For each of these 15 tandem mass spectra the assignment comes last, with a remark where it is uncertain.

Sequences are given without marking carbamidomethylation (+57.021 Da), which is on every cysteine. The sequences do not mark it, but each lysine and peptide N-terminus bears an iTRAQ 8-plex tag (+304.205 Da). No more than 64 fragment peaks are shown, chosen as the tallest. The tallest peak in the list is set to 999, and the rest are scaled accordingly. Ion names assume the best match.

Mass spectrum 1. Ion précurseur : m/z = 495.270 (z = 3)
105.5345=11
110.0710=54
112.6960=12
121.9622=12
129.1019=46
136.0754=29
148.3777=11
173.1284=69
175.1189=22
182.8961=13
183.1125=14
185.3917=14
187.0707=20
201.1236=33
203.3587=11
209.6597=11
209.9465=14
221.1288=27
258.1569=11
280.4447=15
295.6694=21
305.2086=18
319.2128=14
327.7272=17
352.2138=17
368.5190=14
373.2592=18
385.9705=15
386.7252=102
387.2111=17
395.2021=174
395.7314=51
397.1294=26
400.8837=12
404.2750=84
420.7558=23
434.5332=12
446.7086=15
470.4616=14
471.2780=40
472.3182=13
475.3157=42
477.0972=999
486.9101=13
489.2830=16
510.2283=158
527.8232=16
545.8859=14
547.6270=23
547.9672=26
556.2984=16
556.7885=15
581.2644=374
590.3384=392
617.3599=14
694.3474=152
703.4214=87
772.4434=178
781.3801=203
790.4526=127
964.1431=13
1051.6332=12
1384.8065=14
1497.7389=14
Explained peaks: 175.1189 (y(1)+), 395.2021 (y(3)+), 510.2283 (y(4)+), 581.2644 (y(5)+), 694.3474 (y(6)+), 781.3801 (y(7)+), 404.2750 (b(1)+), 475.3157 (b(2)+), 590.3384 (b(3)+), 703.4214 (b(4)+), 790.4526 (b(5)+), 772.4434 (b(5)-H2O+), 173.1284 (internal-IS-CO), 183.1125 (internal-IS-H2O), 187.0707 (internal-AD), 201.1236 (internal-IS), 136.0754 (imm(Y)), 305.2086 (whole tag)
Match: VADISLADYGR (0.99)
Matched intensity: 53%

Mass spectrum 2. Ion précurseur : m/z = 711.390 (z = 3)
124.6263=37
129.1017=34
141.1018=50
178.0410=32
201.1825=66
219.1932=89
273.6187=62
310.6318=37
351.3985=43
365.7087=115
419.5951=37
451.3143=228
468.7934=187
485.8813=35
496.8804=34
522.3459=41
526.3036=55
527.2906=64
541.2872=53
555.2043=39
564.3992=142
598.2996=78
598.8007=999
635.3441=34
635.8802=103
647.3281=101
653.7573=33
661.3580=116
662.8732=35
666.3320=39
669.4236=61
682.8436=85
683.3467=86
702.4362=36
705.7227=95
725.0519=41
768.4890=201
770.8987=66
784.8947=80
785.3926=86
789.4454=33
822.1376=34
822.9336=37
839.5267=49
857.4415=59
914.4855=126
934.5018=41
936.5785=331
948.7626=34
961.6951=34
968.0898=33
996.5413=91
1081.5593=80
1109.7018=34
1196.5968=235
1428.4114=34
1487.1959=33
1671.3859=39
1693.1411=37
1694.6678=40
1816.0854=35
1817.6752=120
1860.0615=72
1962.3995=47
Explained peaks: 451.3143 (y(1)+), 564.3992 (y(2)+), 768.4890 (y(4)+), 839.5267 (y(5)+), 936.5785 (y(6)+), 468.7934 (y(6)++), 526.3036 (y(7)++), 365.7087 (b(4)++), 934.5018 (b(6)+), 1081.5593 (b(7)+), 541.2872 (b(7)++), 1196.5968 (b(8)+), 598.8007 (b(8)++), 647.3281 (b(9)++), 682.8436 (b(10)++), 784.8947 (b(12)++), 705.7227 (precursor-NH3+++), 683.3467 (b(10)++ isotope), 785.3926 (b(12)++ isotope)
Match: RPGDFGFDPAGFLK (0.99)
Matched intensity: 58%

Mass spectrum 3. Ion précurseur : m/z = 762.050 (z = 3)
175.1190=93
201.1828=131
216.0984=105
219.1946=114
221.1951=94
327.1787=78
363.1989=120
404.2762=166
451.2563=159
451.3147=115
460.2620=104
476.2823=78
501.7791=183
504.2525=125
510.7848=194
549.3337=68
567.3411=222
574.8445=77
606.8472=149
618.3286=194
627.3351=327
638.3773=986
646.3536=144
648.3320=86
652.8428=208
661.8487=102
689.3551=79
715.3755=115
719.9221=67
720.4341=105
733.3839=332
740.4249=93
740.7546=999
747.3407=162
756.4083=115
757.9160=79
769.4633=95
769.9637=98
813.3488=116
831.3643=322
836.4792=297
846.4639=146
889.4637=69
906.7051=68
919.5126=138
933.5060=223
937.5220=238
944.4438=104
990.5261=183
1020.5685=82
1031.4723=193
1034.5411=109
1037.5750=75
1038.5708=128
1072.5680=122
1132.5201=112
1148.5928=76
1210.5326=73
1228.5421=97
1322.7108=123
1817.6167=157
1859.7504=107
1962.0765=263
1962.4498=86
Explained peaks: 175.1190 (y(1)+), 363.1989 (y(3)+), 476.2823 (y(4)+), 831.3643 (y(7)+), 944.4438 (y(8)+), 1031.4723 (y(9)+), 1132.5201 (y(10)+), 404.2762 (b(1)+), 567.3411 (b(2)+), 638.3773 (b(3)+), 836.4792 (b(5)+), 937.5220 (b(6)+), 1038.5708 (b(7)+), 646.3536 (y(6)-H3PO4+), 733.3839 (y(7)-H3PO4+), 813.3488 (y(7)-H2O+), 846.4639 (y(8)-H3PO4+), 933.5060 (y(9)-H3PO4+), 1034.5411 (y(10)-H3PO4+), 1148.5928 (y(11)-H3PO4+), 1228.5421 (y(11)-H2O+), 549.3337 (b(2)-H2O+), 919.5126 (b(6)-H2O+), 1020.5685 (b(7)-H2O+), 216.0984 (internal-TN)
Match: VYAPTTTNTSLSTS(ph)LSTR (0.85); or VYAPTTTNTSLST(ph)SLSTR (0.10)
The doubt is over which residue is modified.
Matched intensity: 45%

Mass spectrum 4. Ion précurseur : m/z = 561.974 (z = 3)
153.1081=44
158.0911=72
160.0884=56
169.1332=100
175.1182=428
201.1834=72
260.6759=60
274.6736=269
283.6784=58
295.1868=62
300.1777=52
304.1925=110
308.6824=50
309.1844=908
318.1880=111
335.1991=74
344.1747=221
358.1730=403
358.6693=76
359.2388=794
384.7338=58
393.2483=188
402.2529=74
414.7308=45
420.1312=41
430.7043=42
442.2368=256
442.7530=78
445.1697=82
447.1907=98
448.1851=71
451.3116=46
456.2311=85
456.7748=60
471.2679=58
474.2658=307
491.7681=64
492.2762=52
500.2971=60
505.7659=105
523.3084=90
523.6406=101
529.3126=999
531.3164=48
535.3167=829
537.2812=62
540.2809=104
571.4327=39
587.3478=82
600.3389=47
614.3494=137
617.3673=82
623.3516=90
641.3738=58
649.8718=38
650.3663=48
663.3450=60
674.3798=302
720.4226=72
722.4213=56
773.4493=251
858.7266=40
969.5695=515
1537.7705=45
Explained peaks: none
Match: no peptide assigned

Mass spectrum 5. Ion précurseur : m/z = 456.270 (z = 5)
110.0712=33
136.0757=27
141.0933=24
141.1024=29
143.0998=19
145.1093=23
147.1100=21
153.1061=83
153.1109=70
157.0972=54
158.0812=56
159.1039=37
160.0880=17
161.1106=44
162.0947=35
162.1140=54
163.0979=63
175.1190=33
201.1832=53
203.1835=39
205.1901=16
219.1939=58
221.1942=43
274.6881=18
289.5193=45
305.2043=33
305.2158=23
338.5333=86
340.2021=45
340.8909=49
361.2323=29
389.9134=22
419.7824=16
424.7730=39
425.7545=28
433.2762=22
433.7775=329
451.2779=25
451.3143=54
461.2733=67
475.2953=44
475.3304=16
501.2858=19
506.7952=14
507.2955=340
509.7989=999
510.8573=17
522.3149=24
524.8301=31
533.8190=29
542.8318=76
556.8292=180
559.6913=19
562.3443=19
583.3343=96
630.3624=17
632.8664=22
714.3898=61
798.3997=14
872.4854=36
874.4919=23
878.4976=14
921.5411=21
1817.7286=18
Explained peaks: 175.1190 (y(1)+), 361.2323 (y(4)++), 425.7545 (y(5)++), 921.5411 (y(6)+), 461.2733 (y(6)++), 509.7989 (y(7)++), 340.2021 (y(7)+++), 583.3343 (y(8)++), 632.8664 (y(9)++), 433.7775 (b(2)++), 507.2955 (b(3)++), 556.8292 (b(4)++), 630.3624 (b(5)++), 501.2858 (y(7)-NH3++), 424.7730 (b(2)-H2O++), 305.2158 (whole tag)
Match: EKM(ox)VFPAEGGKR (0.99)
Matched intensity: 57%

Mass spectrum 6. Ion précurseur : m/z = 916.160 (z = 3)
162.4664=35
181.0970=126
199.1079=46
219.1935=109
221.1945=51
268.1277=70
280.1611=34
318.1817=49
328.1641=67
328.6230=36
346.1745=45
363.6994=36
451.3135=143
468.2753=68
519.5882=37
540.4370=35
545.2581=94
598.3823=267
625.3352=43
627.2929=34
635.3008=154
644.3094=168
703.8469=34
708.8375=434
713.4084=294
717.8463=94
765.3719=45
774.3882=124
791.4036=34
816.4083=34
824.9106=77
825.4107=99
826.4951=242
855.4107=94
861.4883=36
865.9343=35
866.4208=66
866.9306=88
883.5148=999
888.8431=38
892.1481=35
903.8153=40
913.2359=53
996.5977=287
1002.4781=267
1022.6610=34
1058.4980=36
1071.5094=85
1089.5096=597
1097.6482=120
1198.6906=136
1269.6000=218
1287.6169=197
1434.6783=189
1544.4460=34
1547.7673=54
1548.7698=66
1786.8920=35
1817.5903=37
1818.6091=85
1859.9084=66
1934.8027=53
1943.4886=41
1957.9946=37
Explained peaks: 451.3135 (y(1)+), 598.3823 (y(2)+), 713.4084 (y(3)+), 826.4951 (y(4)+), 883.5148 (y(5)+), 996.5977 (y(6)+), 1097.6482 (y(7)+), 1198.6906 (y(8)+), 468.2753 (b(1)+), 855.4107 (b(5)+), 1002.4781 (b(6)+), 1089.5096 (b(7)+), 1287.6169 (b(9)+), 1434.6783 (b(10)+), 1547.7673 (b(11)+), 1071.5094 (b(7)-H2O+), 1269.6000 (b(9)-H2O+), 181.0970 (internal-PT-H2O), 199.1079 (internal-PT), 328.1641 (internal-PTF-H2O), 346.1745 (internal-PTF), 1548.7698 (b(11)+ isotope)
Match: YANDSFSPTFITTIGIDFK as its M+1 isotope (0.99)
Matched intensity: 62%

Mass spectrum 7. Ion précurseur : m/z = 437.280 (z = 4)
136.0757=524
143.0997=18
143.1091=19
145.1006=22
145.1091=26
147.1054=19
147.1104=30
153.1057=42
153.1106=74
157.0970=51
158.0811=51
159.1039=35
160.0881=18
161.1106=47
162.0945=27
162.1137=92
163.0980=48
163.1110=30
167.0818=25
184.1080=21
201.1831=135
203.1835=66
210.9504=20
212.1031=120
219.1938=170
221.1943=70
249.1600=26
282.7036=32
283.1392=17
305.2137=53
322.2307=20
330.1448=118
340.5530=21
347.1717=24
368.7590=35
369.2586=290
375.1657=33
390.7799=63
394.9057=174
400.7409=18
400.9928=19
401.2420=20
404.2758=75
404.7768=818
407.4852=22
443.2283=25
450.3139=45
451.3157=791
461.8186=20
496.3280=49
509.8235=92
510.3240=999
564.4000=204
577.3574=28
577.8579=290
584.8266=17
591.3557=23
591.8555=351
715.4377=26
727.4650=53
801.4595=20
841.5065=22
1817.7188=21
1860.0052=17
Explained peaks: 451.3157 (y(1)+), 564.4000 (y(2)+), 282.7036 (y(2)++), 727.4650 (y(3)+), 841.5065 (y(4)+), 369.2586 (b(1)++), 404.7768 (b(2)++), 510.3240 (b(4)++), 591.8555 (b(5)++), 184.1080 (internal-PN-CO), 212.1031 (internal-PN), 283.1392 (internal-APN), 375.1657 (internal-PNY), 136.0757 (imm(Y)), 305.2137 (whole tag)
Match: KAPNYLK (0.99)
Matched intensity: 64%

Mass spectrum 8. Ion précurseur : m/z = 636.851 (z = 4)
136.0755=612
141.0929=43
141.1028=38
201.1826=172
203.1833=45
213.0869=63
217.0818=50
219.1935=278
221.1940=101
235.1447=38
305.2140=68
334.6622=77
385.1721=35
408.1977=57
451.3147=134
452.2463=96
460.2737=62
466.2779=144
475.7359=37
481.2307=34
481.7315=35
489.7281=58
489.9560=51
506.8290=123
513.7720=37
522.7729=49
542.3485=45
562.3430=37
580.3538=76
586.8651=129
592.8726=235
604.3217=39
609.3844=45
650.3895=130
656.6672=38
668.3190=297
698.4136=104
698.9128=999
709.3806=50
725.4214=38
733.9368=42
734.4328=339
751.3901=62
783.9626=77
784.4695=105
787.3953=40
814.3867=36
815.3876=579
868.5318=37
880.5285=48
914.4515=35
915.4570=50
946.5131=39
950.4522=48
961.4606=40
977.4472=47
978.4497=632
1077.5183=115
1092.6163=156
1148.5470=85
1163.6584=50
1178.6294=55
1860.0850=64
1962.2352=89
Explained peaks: 451.3147 (y(1)+), 580.3538 (y(2)+), 506.8290 (y(3)++), 542.3485 (y(4)++), 592.8726 (y(5)++), 650.3895 (y(6)++), 698.9128 (y(7)++), 466.2779 (y(7)+++), 734.4328 (y(8)++), 489.9560 (y(8)+++), 783.9626 (y(9)++), 452.2463 (b(1)+), 668.3190 (b(3)+), 815.3876 (b(4)+), 978.4497 (b(5)+), 1077.5183 (b(6)+), 1148.5470 (b(7)+), 562.3430 (y(2)-H2O+), 725.4214 (y(8)-H2O++), 604.3217 (b(3)-CH4SO+), 751.3901 (b(4)-CH4SO+), 914.4515 (b(5)-CH4SO+), 787.3953 (a(4)+), 950.4522 (a(5)+), 213.0869 (internal-PD), 217.0818 (internal-TD), 385.1721 (internal-APDT), 946.5131 (internal-PDTAKE), 136.0755 (imm(Y)), 305.2140 (whole tag), 784.4695 (y(9)++ isotope)
Match: M(ox)TDFYVAPDTAKEK (0.99)
Matched intensity: 71%

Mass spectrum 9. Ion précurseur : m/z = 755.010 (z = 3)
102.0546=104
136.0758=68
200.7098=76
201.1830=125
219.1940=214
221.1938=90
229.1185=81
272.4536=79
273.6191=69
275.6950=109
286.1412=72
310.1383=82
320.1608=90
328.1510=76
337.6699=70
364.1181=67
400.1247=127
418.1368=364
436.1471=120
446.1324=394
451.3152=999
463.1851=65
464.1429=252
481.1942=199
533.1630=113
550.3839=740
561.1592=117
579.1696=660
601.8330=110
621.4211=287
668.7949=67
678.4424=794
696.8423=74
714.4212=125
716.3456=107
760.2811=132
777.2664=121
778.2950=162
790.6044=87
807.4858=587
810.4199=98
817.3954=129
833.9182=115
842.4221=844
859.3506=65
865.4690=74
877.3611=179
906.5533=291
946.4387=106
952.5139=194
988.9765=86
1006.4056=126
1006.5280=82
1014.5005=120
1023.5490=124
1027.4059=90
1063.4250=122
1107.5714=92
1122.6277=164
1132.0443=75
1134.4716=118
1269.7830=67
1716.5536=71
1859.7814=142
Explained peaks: 451.3152 (y(1)+), 550.3839 (y(2)+), 275.6950 (y(2)++), 621.4211 (y(3)+), 678.4424 (y(4)+), 807.4858 (y(5)+), 906.5533 (y(6)+), 1122.6277 (y(8)+), 286.1412 (internal-VEG), 364.1181 (internal-M(ox)SE), 463.1851 (internal-M(ox)SEV), 102.0546 (imm(E))
Match: DPT(ph)ES(ph)M(ox)SEVEGAVK (0.90); or DP(ox)T(ph)ES(ph)MSEVEGAVK (0.10)
The doubt is over which residue is modified.
Matched intensity: 36%

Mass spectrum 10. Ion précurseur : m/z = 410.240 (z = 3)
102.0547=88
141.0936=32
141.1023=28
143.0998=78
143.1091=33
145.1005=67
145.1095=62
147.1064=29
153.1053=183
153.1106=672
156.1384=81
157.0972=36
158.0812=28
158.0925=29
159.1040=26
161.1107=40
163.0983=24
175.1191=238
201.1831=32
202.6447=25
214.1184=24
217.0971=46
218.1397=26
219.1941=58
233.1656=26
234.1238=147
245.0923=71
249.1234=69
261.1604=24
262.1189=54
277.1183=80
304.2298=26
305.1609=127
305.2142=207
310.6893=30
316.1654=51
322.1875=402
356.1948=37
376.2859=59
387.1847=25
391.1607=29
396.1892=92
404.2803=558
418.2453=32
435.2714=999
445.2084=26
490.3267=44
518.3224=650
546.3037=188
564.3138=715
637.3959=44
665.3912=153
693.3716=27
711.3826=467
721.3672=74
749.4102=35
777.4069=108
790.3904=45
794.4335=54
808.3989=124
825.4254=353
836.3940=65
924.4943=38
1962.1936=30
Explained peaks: 175.1191 (y(1)+), 322.1875 (y(2)+), 435.2714 (y(3)+), 218.1397 (y(3)++), 564.3138 (y(4)+), 711.3826 (y(5)+), 356.1948 (y(5)++), 825.4254 (y(6)+), 404.2803 (b(1)+), 518.3224 (b(2)+), 665.3912 (b(3)+), 794.4335 (b(4)+), 158.0925 (y(1)-NH3+), 305.1609 (y(2)-NH3+), 418.2453 (y(3)-NH3+), 546.3037 (y(4)-H2O+), 693.3716 (y(5)-H2O+), 808.3989 (y(6)-NH3+), 777.4069 (b(4)-NH3+), 376.2859 (a(1)+), 490.3267 (a(2)+), 637.3959 (a(3)+), 233.1656 (internal-IF-CO), 234.1238 (internal-NF-CO), 249.1234 (internal-FE-CO), 261.1604 (internal-IF), 262.1189 (internal-NF), 277.1183 (internal-FE), 391.1607 (internal-NFE), 102.0547 (imm(E)), 305.2142 (whole tag)
Match: VNFEIFR (0.99)
Matched intensity: 74%

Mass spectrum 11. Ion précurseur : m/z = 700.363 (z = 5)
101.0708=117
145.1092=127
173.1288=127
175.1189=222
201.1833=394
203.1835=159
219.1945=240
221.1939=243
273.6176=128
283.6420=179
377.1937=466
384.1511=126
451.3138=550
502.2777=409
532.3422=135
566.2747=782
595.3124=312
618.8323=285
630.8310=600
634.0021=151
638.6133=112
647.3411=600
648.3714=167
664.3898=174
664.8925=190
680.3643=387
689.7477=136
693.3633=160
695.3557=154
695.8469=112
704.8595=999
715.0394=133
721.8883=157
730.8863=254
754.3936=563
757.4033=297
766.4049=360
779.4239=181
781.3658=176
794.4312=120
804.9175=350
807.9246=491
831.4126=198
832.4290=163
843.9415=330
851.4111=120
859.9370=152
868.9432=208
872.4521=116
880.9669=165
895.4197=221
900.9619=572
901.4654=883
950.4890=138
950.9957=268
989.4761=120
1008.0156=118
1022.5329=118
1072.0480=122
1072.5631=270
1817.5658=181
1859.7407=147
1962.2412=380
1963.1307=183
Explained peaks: none
Match: no peptide assigned

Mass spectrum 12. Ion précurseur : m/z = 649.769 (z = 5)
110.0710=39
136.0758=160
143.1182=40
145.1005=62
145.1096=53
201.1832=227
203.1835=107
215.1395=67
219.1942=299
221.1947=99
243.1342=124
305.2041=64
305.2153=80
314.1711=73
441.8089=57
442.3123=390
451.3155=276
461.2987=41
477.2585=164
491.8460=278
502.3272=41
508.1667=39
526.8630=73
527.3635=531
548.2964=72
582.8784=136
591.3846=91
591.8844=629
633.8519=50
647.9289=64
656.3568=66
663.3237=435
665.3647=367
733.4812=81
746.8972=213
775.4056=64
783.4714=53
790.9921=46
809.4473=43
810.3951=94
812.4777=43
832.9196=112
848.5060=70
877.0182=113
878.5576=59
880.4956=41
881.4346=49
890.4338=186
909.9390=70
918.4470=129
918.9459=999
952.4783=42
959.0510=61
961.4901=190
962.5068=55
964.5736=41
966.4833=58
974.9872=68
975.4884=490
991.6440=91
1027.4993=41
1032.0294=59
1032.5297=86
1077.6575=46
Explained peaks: 451.3155 (y(1)+), 442.3123 (y(2)++), 491.8460 (y(3)++), 527.3635 (y(4)++), 591.8844 (y(5)++), 733.4812 (y(8)++), 790.9921 (y(9)++), 848.5060 (y(10)++), 877.0182 (y(11)++), 783.4714 (y(13)+++), 812.4777 (y(14)+++), 477.2585 (b(2)+), 548.2964 (b(3)+), 663.3237 (b(4)+), 810.3951 (b(5)+), 665.3647 (b(7)++), 746.8972 (b(8)++), 775.4056 (b(9)++), 832.9196 (b(10)++), 890.4338 (b(11)++), 918.9459 (b(12)++), 975.4884 (b(13)++), 1032.0294 (b(14)++), 656.3568 (b(7)-H2O++), 881.4346 (b(11)-H2O++), 909.9390 (b(12)-H2O++), 966.4833 (b(13)-H2O++), 215.1395 (internal-LQ(deam)-CO), 243.1342 (internal-LQ(deam)), 314.1711 (internal-LQ(deam)A), 136.0758 (imm(Y)), 305.2153 (whole tag), 1032.5297 (b(14)++ isotope)
Match: GDADFSKYGDDGILQ(deam)AVKK (0.80); or GDADFSKYGDDGILQAVKK as its M+1 isotope (0.05)
Either deamidation, or the instrument picked a heavier isotope.

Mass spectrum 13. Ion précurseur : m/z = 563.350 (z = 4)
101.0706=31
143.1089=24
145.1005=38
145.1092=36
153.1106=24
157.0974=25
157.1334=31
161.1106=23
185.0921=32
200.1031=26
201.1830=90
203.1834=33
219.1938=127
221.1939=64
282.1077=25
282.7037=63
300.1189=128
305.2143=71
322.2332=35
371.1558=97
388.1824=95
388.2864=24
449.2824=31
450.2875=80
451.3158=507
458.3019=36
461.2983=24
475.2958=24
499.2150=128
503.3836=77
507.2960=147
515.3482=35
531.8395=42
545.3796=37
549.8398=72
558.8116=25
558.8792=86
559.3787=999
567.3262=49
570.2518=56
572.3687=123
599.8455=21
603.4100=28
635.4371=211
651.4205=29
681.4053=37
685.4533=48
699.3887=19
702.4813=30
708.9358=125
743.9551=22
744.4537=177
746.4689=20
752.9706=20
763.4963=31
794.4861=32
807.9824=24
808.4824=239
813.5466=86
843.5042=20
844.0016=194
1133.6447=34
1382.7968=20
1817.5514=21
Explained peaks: 451.3158 (y(1)+), 282.7037 (y(2)++), 635.4371 (y(3)+), 763.4963 (y(4)+), 1133.6447 (y(8)+), 567.3262 (y(8)++), 515.3482 (b(2)+), 572.3687 (b(3)+), 685.4533 (b(4)+), 559.3787 (b(5)++), 651.4205 (b(7)++), 708.9358 (b(8)++), 744.4537 (b(9)++), 808.4824 (b(10)++), 844.0016 (b(11)++), 746.4689 (y(4)-NH3+), 558.8116 (y(8)-NH3++), 157.0974 (internal-PS-CO), 185.0921 (internal-PS), 200.1031 (internal-AQ), 282.1077 (internal-PSD-H2O), 300.1189 (internal-PSD), 371.1558 (internal-PSDA), 499.2150 (internal-PSDAQ), 570.2518 (internal-PSDAQA), 603.4100 (internal-GLK), 101.0706 (imm(Q)), 305.2143 (whole tag)
Match: PLGLKPSDAQALK (0.99)
Matched intensity: 68%

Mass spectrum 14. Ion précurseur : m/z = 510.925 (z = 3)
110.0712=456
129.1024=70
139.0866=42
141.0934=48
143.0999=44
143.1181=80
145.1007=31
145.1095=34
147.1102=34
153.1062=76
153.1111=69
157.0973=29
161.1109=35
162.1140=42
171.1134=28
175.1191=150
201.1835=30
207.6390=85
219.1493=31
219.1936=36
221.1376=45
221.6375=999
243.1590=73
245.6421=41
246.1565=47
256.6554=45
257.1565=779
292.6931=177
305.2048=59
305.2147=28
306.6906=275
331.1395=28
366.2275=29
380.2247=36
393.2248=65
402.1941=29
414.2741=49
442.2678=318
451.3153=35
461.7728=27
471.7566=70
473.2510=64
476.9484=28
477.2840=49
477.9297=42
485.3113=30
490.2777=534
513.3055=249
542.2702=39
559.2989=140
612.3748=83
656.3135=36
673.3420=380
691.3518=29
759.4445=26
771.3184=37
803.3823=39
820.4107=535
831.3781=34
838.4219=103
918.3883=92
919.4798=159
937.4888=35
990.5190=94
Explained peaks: 175.1191 (y(1)+), 246.1565 (y(2)+), 393.2248 (y(3)+), 490.2777 (y(4)+), 245.6421 (y(4)++), 771.3184 (y(6)+), 918.3883 (y(7)+), 442.2678 (b(1)+), 221.6375 (b(1)++), 513.3055 (b(2)+), 257.1565 (b(2)++), 612.3748 (b(3)+), 306.6906 (b(3)++), 759.4445 (b(4)+), 380.2247 (b(4)++), 473.2510 (y(4)-NH3+), 559.2989 (y(5)-H3PO4+), 673.3420 (y(6)-H3PO4+), 820.4107 (y(7)-H3PO4+), 919.4798 (y(8)-H3PO4+), 990.5190 (y(9)-H3PO4+), 471.7566 (b(6)-H3PO4++), 414.2741 (a(1)+), 485.3113 (a(2)+), 477.9297 (precursor-H3PO4+++), 143.1181 (internal-AV-CO), 171.1134 (internal-AV), 110.0712 (imm(H)), 305.2147 (whole tag)
Match: HAVFNS(ph)PFAR as its M+1 isotope (0.99)
Matched intensity: 78%

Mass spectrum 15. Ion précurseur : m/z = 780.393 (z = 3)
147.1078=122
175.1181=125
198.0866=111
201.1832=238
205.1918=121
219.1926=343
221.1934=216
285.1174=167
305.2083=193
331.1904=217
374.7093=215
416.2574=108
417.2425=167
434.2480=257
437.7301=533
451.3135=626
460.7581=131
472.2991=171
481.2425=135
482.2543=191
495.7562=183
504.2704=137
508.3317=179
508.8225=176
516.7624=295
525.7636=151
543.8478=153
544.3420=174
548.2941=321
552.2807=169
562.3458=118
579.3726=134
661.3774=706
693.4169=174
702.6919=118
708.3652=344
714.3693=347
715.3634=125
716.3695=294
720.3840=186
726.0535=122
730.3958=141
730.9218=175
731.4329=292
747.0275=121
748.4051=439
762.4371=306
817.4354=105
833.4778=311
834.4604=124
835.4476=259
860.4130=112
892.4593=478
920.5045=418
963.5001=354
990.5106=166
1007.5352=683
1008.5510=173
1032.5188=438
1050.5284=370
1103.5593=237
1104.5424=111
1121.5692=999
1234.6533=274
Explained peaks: 451.3135 (y(1)+), 579.3726 (y(2)+), 693.4169 (y(3)+), 860.4130 (y(4)+), 434.2480 (b(1)+), 548.2941 (b(2)+), 661.3774 (b(3)+), 748.4051 (b(4)+), 835.4476 (b(5)+), 892.4593 (b(6)+), 963.5001 (b(7)+), 1050.5284 (b(8)+), 1121.5692 (b(9)+), 1234.6533 (b(10)+), 562.3458 (y(2)-NH3+), 762.4371 (y(4)-H3PO4+), 833.4778 (y(5)-H3PO4+), 417.2425 (y(5)-H3PO4++), 920.5045 (y(6)-H3PO4+), 460.7581 (y(6)-H3PO4++), 1007.5352 (y(7)-H3PO4+), 504.2704 (y(7)-H3PO4++), 730.3958 (b(4)-H2O+), 817.4354 (b(5)-H2O+), 1032.5188 (b(8)-H2O+), 1103.5593 (b(9)-H2O+), 1104.5424 (b(9)-NH3+), 305.2083 (whole tag), 1008.5510 (y(7)-H3PO4+ isotope)
Match: ENISSGASAISSAS(ph)NQK (0.99)
Matched intensity: 57%

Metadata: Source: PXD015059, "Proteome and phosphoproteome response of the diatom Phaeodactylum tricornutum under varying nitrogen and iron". Organism: Phaeodactylum tricornutum. MS used: LTQ Orbitrap Velos.